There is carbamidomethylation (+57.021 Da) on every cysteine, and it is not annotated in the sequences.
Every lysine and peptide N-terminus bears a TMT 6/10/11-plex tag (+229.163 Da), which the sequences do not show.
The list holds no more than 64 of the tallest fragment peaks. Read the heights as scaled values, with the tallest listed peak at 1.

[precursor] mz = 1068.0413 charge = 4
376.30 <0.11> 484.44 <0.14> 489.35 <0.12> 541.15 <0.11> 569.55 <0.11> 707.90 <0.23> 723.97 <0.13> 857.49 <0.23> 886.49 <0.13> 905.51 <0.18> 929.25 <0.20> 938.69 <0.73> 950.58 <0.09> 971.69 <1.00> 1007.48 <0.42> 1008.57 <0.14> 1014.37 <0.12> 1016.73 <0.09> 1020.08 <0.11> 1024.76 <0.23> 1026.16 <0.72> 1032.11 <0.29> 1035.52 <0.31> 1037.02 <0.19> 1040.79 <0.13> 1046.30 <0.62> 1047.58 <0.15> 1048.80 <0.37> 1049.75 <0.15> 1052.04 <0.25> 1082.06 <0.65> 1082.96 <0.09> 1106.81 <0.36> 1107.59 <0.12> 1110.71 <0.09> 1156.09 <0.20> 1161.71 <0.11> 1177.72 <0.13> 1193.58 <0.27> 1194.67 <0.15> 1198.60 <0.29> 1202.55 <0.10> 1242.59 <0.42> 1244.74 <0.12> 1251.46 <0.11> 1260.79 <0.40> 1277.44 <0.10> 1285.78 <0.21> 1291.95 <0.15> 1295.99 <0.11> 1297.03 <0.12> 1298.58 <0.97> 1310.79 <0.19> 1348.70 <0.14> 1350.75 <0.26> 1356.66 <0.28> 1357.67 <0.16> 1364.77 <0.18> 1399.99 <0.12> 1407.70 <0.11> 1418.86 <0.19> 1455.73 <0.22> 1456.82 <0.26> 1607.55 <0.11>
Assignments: y1 +K (376.30), y2 +L (489.35), y5 +M(ox)QW (950.58), y6 +G (1007.48), y8 +SV (1193.58), y9 +Y (1356.66), y10 +V (1455.73), y25+++ (1016.73), b11++ (723.97), b19++ (1177.72), b21++ +TD (1285.78), b24+++ +SGV (938.69), b25++ +V (1456.82), b25+++ (971.69), b26+++ +Y (1026.16), b32+++ (1260.79), b33+++ +L (1298.58), b23-H2O++ (1348.70), b29+++ or y7 (1106.81), y18++ or b30+++ (1156.09), y6 M+1 (1008.57), y8 M+1 (1194.67)
Best match: AAVYQPQPHPQPPPYGHCVTDSGVVYSVGM(ox)QWLK via the M+1 peak
Estimated confidence: high
Mods: oxidation on M30; Cleavages seen: 11 of 33; Source protein: Fibronectin (FN1, P02751); Protein positions: 291-324; Species: Homo sapiens; Precursor neutral mass: 4268.136 Da (M+1 peak); Order not shown by the fragments: A1-H9, P10-Q11, P12-V19, T20-D21, S22-V24, S27-V28, M30-W32

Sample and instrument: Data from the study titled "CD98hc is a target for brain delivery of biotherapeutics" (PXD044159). The sample was sourced from Homo sapiens. The digest was prepared with trypsin. These are CID spectra acquired on Orbitrap Fusion. Low-resolution MS/MS; allow 0.5 m/z on fragment masses.